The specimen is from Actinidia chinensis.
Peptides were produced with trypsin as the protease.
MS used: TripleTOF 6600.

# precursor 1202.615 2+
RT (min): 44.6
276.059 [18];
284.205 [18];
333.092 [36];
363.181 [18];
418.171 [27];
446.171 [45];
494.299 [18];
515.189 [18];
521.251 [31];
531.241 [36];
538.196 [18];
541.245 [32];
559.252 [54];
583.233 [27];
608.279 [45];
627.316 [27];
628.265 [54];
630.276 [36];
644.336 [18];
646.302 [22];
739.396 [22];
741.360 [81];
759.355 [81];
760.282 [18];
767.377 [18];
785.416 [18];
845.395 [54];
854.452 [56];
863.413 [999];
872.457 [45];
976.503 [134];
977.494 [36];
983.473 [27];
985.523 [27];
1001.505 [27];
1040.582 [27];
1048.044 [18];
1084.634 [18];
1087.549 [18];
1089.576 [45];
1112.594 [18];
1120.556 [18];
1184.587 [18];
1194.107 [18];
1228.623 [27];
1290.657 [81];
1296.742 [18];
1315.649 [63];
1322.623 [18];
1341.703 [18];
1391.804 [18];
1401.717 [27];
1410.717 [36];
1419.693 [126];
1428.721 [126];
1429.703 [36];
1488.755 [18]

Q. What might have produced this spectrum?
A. IC(cam)DGILSLLESNLIPSASSAESK (99%)

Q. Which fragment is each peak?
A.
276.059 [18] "none";
284.205 [18] "none";
333.092 [36] "none";
363.181 [18] "y3";
418.171 [27] "a4";
446.171 [45] "b4";
494.299 [18] "none";
515.189 [18] "none";
521.251 [31] "y5";
531.241 [36] "none";
538.196 [18] "none";
541.245 [32] "b5-H2O";
559.252 [54] "b5";
583.233 [27] "none";
608.279 [45] "y6";
627.316 [27] "none";
628.265 [54] "none";
630.276 [36] "none";
644.336 [18] "none";
646.302 [22] "none";
739.396 [22] "none";
741.360 [81] "b7-H2O";
759.355 [81] "none";
760.282 [18] "none";
767.377 [18] "none";
785.416 [18] "none";
845.395 [54] "y9-H2O";
854.452 [56] "b8-H2O";
863.413 [999] "y9";
872.457 [45] "b8";
976.503 [134] "y10";
977.494 [36] "none";
983.473 [27] "none";
985.523 [27] "b9";
1001.505 [27] "none";
1040.582 [27] "none";
1048.044 [18] "none";
1084.634 [18] "none";
1087.549 [18] "none";
1089.576 [45] "y11";
1112.594 [18] "none";
1120.556 [18] "none";
1184.587 [18] "none";
1194.107 [18] "p-NH3^2";
1228.623 [27] "none";
1290.657 [81] "y13";
1296.742 [18] "none";
1315.649 [63] "b12";
1322.623 [18] "none";
1341.703 [18] "none";
1391.804 [18] "none";
1401.717 [27] "none";
1410.717 [36] "b13-H2O";
1419.693 [126] "y14";
1428.721 [126] "b13";
1429.703 [36] "none";
1488.755 [18] "none"

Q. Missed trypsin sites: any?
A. No missed cleavages.

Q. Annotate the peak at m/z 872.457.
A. Peak m/z 872.457 -> b8: the first 8 residues (ICDGILSL), charge 1+.